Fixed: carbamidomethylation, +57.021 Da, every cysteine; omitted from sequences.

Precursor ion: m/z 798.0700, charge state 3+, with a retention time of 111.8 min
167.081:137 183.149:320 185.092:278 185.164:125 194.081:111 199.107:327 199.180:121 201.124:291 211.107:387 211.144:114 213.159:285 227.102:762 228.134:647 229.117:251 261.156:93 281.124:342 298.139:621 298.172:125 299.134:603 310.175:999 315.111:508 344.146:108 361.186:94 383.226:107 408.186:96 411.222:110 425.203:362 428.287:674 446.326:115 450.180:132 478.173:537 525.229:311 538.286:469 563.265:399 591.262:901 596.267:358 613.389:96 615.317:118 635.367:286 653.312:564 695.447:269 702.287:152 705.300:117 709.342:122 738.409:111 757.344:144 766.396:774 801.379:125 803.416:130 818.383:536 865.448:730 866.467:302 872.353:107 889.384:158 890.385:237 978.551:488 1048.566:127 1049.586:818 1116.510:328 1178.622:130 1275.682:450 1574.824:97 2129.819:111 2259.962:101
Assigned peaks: 310.175 y2 +YK | 425.203 y3 +D | 538.286 y4 +I | 653.312 y5 +D | 766.396 y6 +L | 978.551 y8 +IV | 1049.586 y9 +A | 1178.622 y10 +E | 1275.682 y11 +P | 228.134 b2 +VQ | 705.300 b6 | 818.383 b7 +L | 1116.510 b10 +PSN | 211.107 b2-NH3 | 281.124 int PSN-H2O | 298.139 int PEA | 299.134 int PSN | 315.111 int PGC | 344.146 int DID | 411.222 int PEAI | 478.173 int PGCY | 525.229 int PSNPE | 591.262 int PGCYL | 596.267 int PSNPEA
Leading candidate: VQPGCYLPSNPEAIVLDIDYK isolated at M+1, probability 0.90
Calculated mass: 2390.1828 Da
Bonds covered: 12 of 20
From protein: Phosphatidylinositol 4-kinase alpha (PI4KA, P42356)
Residues: 1770-1790
Species: Homo sapiens
Neutral mass: 2391.188 Da (M+1 peak)
Residues whose order the peaks leave open: V1-Q2, P3-Y6, P8-N10, I14-V15, Y20-K21

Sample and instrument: Taxon: Homo sapiens. Conditions of this sample: material: cultured cells; fraction: HILIC fraction 10. The digest was prepared with trypsin. The experiment used HCD for fragmentation.